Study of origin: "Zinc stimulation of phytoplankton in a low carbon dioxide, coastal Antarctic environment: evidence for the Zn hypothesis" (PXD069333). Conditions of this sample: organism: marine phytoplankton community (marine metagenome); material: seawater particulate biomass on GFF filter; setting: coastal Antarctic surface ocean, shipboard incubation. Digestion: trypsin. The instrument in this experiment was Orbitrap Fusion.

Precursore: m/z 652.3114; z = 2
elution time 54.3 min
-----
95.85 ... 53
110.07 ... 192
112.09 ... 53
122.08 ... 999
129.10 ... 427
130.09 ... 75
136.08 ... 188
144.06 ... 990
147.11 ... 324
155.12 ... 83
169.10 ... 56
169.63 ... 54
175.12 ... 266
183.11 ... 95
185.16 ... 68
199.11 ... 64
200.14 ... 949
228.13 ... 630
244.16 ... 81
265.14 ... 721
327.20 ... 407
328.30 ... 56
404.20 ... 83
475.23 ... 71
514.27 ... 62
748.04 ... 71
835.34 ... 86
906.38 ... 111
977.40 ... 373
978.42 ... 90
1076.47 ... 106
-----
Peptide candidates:
#1 NLVAAC(+57.02)AEAC(+57.02)PK (99%)
PTMs: carbamidomethylation on C6 and carbamidomethylation on C10
Chemical formula: C53H90N16O18S2
Calculated mass: 1302.6060 Da
Mass error: +1.7 ppm
Matched intensity: 41%
Backbone bonds with an ion: 8 of 11
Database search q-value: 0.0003
Labelled peaks: 147.11 = y(1), 244.16 = y(2), 404.20 = y(3), 475.23 = y(4), 835.34 = y(7), 906.38 = y(8), 228.13 = b(2), 327.20 = b(3), 129.10 = y(1)-H2O, 130.09 = y(1)-NH3, 200.14 = a(2)